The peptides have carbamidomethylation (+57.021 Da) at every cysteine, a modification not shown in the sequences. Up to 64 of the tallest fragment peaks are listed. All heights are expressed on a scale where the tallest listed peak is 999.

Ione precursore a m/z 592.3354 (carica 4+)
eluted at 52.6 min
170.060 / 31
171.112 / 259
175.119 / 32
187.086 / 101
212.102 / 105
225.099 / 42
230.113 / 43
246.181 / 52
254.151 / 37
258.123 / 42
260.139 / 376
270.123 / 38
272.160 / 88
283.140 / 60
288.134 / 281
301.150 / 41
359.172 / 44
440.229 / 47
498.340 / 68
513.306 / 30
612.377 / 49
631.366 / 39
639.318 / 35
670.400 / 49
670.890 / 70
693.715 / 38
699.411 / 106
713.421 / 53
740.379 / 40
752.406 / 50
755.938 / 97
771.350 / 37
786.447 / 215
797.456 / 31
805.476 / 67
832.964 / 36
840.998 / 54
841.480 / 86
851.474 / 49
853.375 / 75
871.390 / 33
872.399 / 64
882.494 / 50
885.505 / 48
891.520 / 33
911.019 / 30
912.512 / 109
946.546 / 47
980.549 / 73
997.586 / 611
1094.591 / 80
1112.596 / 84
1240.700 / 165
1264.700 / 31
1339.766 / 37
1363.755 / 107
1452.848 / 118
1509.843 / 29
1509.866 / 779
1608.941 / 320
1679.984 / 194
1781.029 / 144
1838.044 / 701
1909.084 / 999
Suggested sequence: AVTWAGTAVGLVKDQRPAGEIVK
How sure: firm, 99%
Mods: none
Chemical formula: C106H176N30O31
Precursor error: +0.3 ppm
Explained intensity: 74%
Protein: Nitronate monooxygenase domain-containing protein (SMACR_06122, A0A8S8ZWE9)
Location: 340-362
Observed mass: 2365.312 Da
Annotated peaks:
170.060 / 31 (unassigned)
171.112 / 259 (b2)
175.119 / 32 (unassigned)
187.086 / 101 (unassigned)
212.102 / 105 (int AGT-18)
225.099 / 42 (unassigned)
230.113 / 43 (int AGT)
246.181 / 52 (y2)
254.151 / 37 (b3-18)
258.123 / 42 (int WA)
260.139 / 376 (int TW-28)
270.123 / 38 (int TW-18)
272.160 / 88 (b3)
283.140 / 60 (unassigned)
288.134 / 281 (int TW)
301.150 / 41 (int AGTA)
359.172 / 44 (int TWA)
440.229 / 47 (b4-18)
498.340 / 68 (unassigned)
513.306 / 30 (unassigned)
612.377 / 49 (unassigned)
631.366 / 39 (unassigned)
639.318 / 35 (unassigned)
670.400 / 49 (unassigned)
670.890 / 70 (unassigned)
693.715 / 38 (unassigned)
699.411 / 106 (unassigned)
713.421 / 53 (y7)
740.379 / 40 (b8-18)
752.406 / 50 (unassigned)
755.938 / 97 (unassigned)
771.350 / 37 (unassigned)
786.447 / 215 (unassigned)
797.456 / 31 (unassigned)
805.476 / 67 (unassigned)
832.964 / 36 (unassigned)
840.998 / 54 (unassigned)
841.480 / 86 (unassigned)
851.474 / 49 (unassigned)
853.375 / 75 (unassigned)
871.390 / 33 (unassigned)
872.399 / 64 (unassigned)
882.494 / 50 (y17-17^2)
885.505 / 48 (unassigned)
891.520 / 33 (unassigned)
911.019 / 30 (y18-17^2)
912.512 / 109 (unassigned)
946.546 / 47 (unassigned)
980.549 / 73 (y9-17)
997.586 / 611 (y9)
1094.591 / 80 (y10-18)
1112.596 / 84 (y10)
1240.700 / 165 (y11)
1264.700 / 31 (unassigned)
1339.766 / 37 (y12)
1363.755 / 107 (unassigned)
1452.848 / 118 (y13)
1509.843 / 29 (unassigned)
1509.866 / 779 (y14)
1608.941 / 320 (y15)
1679.984 / 194 (y16)
1781.029 / 144 (y17)
1838.044 / 701 (y18)
1909.084 / 999 (y19)

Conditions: The sample comes from Sordaria macrospora. The sample: strain: R19027 (wild type); genotype: wild type; genome: PRJNA391581; material: mycelium; time: 7 days; medium: BMM liquid medium; method: trypsin digestion, pH 8. Digestion was done with trypsin.